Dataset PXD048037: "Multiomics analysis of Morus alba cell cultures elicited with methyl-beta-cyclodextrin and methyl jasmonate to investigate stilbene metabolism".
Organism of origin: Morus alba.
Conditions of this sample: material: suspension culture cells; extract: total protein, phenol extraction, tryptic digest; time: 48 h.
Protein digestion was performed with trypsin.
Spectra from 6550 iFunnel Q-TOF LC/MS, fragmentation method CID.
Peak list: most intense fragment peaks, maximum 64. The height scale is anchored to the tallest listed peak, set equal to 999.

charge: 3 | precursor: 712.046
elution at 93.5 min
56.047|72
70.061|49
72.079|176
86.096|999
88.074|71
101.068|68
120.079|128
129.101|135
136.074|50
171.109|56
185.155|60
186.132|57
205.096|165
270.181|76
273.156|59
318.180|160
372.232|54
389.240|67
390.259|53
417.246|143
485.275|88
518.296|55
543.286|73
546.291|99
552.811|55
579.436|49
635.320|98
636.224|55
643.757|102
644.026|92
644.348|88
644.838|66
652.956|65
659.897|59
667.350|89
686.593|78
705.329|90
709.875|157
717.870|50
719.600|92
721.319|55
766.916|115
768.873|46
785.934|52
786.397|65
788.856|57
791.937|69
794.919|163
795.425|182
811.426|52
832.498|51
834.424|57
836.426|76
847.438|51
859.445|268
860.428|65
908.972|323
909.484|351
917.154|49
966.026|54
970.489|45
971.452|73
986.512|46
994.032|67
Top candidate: FGIVEGLMTTVHSITATQKT
Chance of being right: 90%
Mods: none; Bond coverage: 8 of 19; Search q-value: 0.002; Observed mass: 2133.116 Da; Residues the ladder does not order: G6-L7, T9-V11, H12-T20
Assigned peaks:
72.079: imm V
86.096: imm L/I
120.079: imm F
205.096: b2
270.181: int. GIV
318.180: b3
417.246: b4
518.296: a5
546.291: b5
644.348: y12(2+)
709.875: y13(2+)
786.397: y15-NH3(2+)
794.919: y15(2+)
795.425: y15(2+) M+1
847.438: b8
859.445: y16(2+)
908.972: y17(2+)
986.512: y9
994.032: y19(2+)